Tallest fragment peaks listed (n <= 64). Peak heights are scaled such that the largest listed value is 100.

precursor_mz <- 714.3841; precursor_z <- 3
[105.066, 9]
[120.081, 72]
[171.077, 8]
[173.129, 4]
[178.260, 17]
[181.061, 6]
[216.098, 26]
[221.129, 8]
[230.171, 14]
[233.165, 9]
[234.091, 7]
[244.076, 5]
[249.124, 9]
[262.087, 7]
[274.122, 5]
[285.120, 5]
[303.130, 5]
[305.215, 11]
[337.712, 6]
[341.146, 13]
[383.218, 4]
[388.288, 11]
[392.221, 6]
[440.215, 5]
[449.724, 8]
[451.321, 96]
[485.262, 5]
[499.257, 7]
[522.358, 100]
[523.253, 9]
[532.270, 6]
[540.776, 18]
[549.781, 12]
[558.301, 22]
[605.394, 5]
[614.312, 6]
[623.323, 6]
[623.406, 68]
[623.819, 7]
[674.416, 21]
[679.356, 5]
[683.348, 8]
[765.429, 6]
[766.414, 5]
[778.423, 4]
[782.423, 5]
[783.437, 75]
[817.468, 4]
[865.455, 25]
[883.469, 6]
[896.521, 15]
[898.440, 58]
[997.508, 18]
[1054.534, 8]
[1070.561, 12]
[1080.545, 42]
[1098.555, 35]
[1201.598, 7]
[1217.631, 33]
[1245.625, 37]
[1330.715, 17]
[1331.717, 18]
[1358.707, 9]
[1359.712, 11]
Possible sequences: {"SQSVRPGADVTFIC[Carbamidomethyl]TAK[TMTpro]": "99%"}
PTMs: carbamidomethylation on C14 and a TMTpro tag on K17; Molecular formula: C86[13C]7H154N24[15N]2O29S; Theoretical neutral mass: 2140.1271 Da; Intensity explained: 82%; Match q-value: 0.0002; Protein match: Basement membrane-specific heparan sulfate proteoglycan core protein (Hspg2, Q05793); Residues: 1779-1795
Identified fragments:
[105.066, 9] unknown
[120.081, 72] Imm-F
[171.077, 8] unknown
[173.129, 4] unknown
[178.260, 17] unknown
[181.061, 6] unknown
[216.098, 26] b2
[221.129, 8] int(TF-CO)
[230.171, 14] unknown
[233.165, 9] unknown
[234.091, 7] int(C[Carbamidomethyl]T-CO)
[244.076, 5] int(C[Carbamidomethyl]T-H2O)
[249.124, 9] int(TF)
[262.087, 7] int(C[Carbamidomethyl]T)
[274.122, 5] int(IC[Carbamidomethyl])
[285.120, 5] b3-H2O
[303.130, 5] b3
[305.215, 11] whole tag
[337.712, 6] unknown
[341.146, 13] int(PGAD)
[383.218, 4] y4-H2O^2
[388.288, 11] unknown
[392.221, 6] y4^2
[440.215, 5] int(PGADV)
[449.724, 8] b9^2
[451.321, 96] y1
[485.262, 5] unknown
[499.257, 7] b10^2
[522.358, 100] y2
[523.253, 9] unknown
[532.270, 6] unknown
[540.776, 18] b11-H2O^2
[549.781, 12] b11^2
[558.301, 22] b5
[605.394, 5] y3-H2O
[614.312, 6] b12-H2O^2
[623.323, 6] unknown
[623.406, 68] y3
[623.819, 7] unknown
[674.416, 21] unknown
[679.356, 5] unknown
[683.348, 8] unknown
[765.429, 6] y4-H2O
[766.414, 5] y4-NH3
[778.423, 4] unknown
[782.423, 5] unknown
[783.437, 75] y4
[817.468, 4] unknown
[865.455, 25] unknown
[883.469, 6] unknown
[896.521, 15] y5
[898.440, 58] b9
[997.508, 18] b10
[1054.534, 8] unknown
[1070.561, 12] a11
[1080.545, 42] b11-H2O
[1098.555, 35] b11
[1201.598, 7] unknown
[1217.631, 33] a12
[1245.625, 37] b12
[1330.715, 17] a13
[1331.717, 18] a13 13C
[1358.707, 9] b13
[1359.712, 11] b13 13C

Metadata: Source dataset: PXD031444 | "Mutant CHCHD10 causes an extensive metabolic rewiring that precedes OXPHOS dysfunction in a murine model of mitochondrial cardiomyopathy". Sample organism: Mus musculus. Sample conditions: material: heart. The proteins underwent trypsin digestion. Tandem mass spectra were obtained on Orbitrap Fusion Lumos by means of HCD fragmentation.